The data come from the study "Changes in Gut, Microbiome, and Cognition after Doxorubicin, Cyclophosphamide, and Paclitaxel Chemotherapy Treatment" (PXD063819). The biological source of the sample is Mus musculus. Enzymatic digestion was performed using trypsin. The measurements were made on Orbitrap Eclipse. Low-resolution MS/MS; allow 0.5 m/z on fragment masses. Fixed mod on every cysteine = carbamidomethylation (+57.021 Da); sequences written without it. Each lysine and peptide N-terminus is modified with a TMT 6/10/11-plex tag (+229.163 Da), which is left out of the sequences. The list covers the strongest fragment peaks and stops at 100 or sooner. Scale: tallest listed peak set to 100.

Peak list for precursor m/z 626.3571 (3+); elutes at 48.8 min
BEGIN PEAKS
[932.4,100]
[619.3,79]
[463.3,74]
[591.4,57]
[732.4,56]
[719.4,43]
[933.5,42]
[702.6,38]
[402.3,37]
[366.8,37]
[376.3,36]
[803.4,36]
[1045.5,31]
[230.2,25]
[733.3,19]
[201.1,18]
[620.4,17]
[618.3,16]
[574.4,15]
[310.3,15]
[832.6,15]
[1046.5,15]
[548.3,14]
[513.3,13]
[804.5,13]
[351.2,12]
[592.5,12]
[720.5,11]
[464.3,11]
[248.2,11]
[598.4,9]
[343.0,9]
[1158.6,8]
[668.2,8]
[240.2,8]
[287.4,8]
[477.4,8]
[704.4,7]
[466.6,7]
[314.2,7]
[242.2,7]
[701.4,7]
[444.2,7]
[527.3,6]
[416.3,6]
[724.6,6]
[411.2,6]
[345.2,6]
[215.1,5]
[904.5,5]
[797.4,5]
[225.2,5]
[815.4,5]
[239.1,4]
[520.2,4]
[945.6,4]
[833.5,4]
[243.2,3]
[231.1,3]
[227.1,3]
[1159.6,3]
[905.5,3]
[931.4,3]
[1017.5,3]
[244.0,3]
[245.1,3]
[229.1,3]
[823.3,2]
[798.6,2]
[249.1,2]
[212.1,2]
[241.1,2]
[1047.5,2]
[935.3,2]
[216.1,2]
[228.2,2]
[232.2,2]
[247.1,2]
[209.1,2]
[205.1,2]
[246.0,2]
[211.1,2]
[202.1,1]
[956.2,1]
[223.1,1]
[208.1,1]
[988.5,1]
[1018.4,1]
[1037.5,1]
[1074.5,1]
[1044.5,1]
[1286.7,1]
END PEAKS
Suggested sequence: SCAAIAELLQQSK
Chance of being right: 0.99
Close rivals: none
Formula: C75[13C]8H143N19[15N]2O25S
Calculated mass: 1876.0494 Da
Matched intensity: 70%
Source protein: Proteasome activator complex subunit 4 (Psme4, Q5SSW2)
Fragment matches: 310.3: b4^2, 366.8: b5^2, 376.3: y1, 402.3: b6^2, 463.3: y2, 464.3: y2+i, 520.2: a3, 548.3: b3, 574.4: y3-NH3, 591.4: y3, 592.5: y3+i, 619.3: b4, 620.4: b4+i, 704.4: a5, 719.4: y4, 720.5: y4+i, 732.4: b5, 733.3: b5+i, 803.4: b6, 804.5: b6+i, 832.6: y5, 833.5: y5+i, 932.4: b7, 933.5: b7+i, 945.6: y6, 1045.5: b8, 1046.5: b8+i, 1158.6: b9, 1159.6: b9+i, 1286.7: b10